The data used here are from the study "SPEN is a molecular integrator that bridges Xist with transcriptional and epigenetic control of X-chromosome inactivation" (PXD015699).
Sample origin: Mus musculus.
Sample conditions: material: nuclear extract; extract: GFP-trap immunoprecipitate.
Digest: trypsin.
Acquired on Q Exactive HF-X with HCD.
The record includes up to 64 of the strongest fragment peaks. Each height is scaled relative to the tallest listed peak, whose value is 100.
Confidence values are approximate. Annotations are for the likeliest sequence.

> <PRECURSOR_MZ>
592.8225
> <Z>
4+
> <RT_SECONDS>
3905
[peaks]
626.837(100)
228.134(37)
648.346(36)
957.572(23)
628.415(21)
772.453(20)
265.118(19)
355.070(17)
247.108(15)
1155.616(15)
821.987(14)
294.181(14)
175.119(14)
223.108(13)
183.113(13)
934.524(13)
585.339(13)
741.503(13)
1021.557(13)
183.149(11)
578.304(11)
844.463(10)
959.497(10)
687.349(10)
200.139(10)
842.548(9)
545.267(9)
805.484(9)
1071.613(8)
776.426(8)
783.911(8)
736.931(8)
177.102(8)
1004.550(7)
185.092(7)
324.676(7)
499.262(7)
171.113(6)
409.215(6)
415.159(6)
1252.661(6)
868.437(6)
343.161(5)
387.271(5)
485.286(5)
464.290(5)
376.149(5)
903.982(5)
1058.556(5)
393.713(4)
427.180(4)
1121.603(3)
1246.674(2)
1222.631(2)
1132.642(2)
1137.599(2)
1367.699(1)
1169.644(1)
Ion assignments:
* 175.12 = y1 +R
* 648.35 = y5
* 324.68 = y5^2
* 1004.55 = y8 +DLK
* 1132.64 = y9 +K
* 1246.67 = y10 +N
* 736.93 = y12^2 +LL
* 772.45 = y13^2 +A
* 821.99 = y14^2 +V
* 376.15 = b3-18
* 265.12 = a2
Potential peptides:
1. EYTGFQVALLNKDLKPQTFR [probable]
Modifications: none; Chemical formula: C109H170N28O31; Calculated mass: 2367.2587 Da; Precursor error: +0.9 ppm; Share of listed intensity explained: 20%; Bonds covered: 8 of 19; Protein: Integrator complex subunit 6 (Ints6, Q6PCM2); Residues: 522-541; Taxon: Mus musculus
Probably mixed in: AGVALDPPVDVFVHQSK [z=3] - b3 228.13, y4 499.26, y7 844.46, y8 959.50, y9 1058.56, y10 1155.62, y11 1252.66, y12 1367.70